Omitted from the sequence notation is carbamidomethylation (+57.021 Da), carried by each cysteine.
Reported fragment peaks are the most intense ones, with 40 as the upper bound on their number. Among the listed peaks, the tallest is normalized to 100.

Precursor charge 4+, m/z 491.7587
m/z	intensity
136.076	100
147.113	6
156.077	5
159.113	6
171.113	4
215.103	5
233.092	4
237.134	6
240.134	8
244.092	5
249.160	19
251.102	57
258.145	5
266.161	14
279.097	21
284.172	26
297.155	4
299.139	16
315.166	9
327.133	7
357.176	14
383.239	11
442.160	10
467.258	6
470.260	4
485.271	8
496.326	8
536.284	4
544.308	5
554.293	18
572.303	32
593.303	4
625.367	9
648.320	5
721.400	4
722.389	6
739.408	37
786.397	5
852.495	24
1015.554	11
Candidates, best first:
#1 KEGLGSVDYYINELVHK [very high, 99%]
Molecular formula: C89H138N22O28 | Calculated mass: 1963.0051 Da | Precursor mass error: +0.3 ppm | Intensity explained: 91% | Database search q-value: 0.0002 | Organism: Helicobacter pylori | Neutral mass: 1963.006 Da | Order taken from the database: K1-E2, L4-G5, V7-D8
Annotated peaks: y1 (147.11) | y2 (284.17) | y3 (383.24) | y4 (496.33) | y5 (625.37) | y6 (739.41) | y7 (852.50) | y8 (1015.55) | b2 (258.15) | b3 (315.17) | b5 (485.27) | b6 (572.30) | b8 (786.40) | y2-18 (266.16) | y6-18 (721.40) | y6-17 (722.39) | b2-18 (240.13) | b3-18 (297.16) | b5-18 (467.26) | b6-18 (554.29) | a6 (544.31) | int GL (171.11) | int VD (215.10) | int VH (237.13) | int NE (244.09) | int DY-28 (251.10) | int DY (279.10) | int YY-28 (299.14) | int YY (327.13) | int INE (357.18) | int DYY (442.16) | int INEL (470.26) | imm. Y (136.08)

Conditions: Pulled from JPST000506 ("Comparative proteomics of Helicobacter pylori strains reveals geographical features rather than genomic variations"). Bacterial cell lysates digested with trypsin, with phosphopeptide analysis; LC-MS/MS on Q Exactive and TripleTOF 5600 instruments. Sample details: organism: Helicobacter pylori. Proteolysis: trypsin.